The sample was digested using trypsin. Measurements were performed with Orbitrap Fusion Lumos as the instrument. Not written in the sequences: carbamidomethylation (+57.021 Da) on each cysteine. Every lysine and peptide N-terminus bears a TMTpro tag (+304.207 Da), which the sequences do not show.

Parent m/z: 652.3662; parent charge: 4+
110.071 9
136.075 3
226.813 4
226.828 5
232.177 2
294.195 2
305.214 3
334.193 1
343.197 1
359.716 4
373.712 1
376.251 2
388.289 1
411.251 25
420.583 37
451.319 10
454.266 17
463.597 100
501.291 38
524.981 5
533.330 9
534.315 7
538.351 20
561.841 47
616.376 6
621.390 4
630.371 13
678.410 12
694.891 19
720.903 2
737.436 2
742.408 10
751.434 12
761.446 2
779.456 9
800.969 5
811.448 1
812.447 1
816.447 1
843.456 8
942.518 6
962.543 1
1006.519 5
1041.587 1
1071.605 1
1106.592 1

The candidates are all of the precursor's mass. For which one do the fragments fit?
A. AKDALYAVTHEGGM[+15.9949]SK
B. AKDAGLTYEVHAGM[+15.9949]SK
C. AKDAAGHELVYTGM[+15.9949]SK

AKDAAGHELVYTGM[+15.9949]SK, labeled C.

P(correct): 0.99
Matched peaks: imm. H (110.071), imm. Y (136.075), intact tag (305.214), y3-H2O++ (334.193), y3++ (343.197), b1 (376.251), b7+++ (420.583), y1 (451.319), b8+++ (463.597), b9+++ (501.291), b5++ (533.330), b10+++ (534.315), y2 (538.351), b6++ (561.841), y3-CH4SO (621.390), b7++ (630.371), y4-CH4SO (678.410), b8++ (694.891), y4 (742.408), b9++ (751.434), y5-CH4SO (779.456), b10++ (800.969), y5 (843.456), y6-CH4SO (942.518), y6 (1006.519), y7-CH4SO (1041.587)